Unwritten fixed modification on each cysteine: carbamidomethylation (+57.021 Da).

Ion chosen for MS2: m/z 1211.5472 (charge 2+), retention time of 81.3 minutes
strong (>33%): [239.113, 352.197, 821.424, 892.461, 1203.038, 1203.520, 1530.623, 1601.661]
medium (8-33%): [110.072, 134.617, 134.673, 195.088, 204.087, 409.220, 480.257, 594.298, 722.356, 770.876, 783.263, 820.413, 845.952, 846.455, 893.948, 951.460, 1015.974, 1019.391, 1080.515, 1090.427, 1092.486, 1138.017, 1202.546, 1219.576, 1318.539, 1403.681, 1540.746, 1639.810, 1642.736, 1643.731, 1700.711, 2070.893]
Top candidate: THIGANQVAPDDLAHVFDEEDE - almost certain
Modifications: none | Bond coverage: 19 of 21 | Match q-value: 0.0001 | Precursor neutral mass: 2421.080 Da | Stretches of unproven order: T1-H2, P10-D11
Assigned peaks: {"110.072": "imm. H", "239.113": "b2", "352.197": "b3", "409.220": "b4", "480.257": "b5", "594.298": "b6", "722.356": "b7", "770.876": "b15^2", "783.263": "y6", "820.413": "b16^2", "821.424": "b8", "892.461": "b9", "893.948": "b17^2", "951.460": "b18^2", "1015.974": "b19^2", "1019.391": "y8", "1080.515": "b20^2", "1090.427": "y9", "1092.486": "y20^2", "1138.017": "b21^2", "1202.546": "precursor-H2O^2", "1203.038": "precursor-NH3^2", "1203.520": "y10", "1219.576": "b12", "1318.539": "y11", "1403.681": "b14", "1530.623": "y13", "1540.746": "b15", "1601.661": "y14", "1639.810": "b16", "1700.711": "y15", "2070.893": "y19"}

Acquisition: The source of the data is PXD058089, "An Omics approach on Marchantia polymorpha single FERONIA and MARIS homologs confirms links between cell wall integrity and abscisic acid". Sample organism: Marchantia polymorpha. Sample conditions: run type: fraction series; material: thallus with rhizoids; pooled conditions: Tak-1, Tak-2, Mpfer-1, Mpmri-1; extract: strong cation exchange fractionation; fraction: SCX fraction 7. Proteolysis was carried out with trypsin. Run on Q Exactive Plus, fragmented with HCD.